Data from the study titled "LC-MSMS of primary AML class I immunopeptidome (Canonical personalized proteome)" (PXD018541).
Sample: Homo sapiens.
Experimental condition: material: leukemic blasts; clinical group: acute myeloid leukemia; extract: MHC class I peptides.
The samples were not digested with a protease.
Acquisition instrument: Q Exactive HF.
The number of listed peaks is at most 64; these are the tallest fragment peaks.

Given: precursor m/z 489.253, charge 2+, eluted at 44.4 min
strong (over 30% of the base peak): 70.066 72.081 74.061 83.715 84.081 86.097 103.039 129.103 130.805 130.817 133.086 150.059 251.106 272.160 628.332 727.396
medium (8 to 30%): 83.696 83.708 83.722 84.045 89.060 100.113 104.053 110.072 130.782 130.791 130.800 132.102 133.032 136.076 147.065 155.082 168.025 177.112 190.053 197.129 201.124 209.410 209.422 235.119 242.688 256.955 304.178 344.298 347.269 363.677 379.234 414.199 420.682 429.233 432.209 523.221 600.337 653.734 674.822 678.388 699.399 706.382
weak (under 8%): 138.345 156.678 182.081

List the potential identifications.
{"KSSEPVVTM": 0.99}

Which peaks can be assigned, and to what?
Imm-P = 70.066, Imm-V = 72.081, Imm-T = 74.061, Imm-E-H2O = 84.045, Imm-K-NH3 = 84.081, Imm-M = 104.053, y(1) = 150.059, y(2) = 251.106, b(4)-H2O = 414.199, b(4) = 432.209, a(6) = 600.337, b(6) = 628.332, b(7) = 727.396

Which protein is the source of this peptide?
Protein SON (SON, P18583), residues 258 to 266.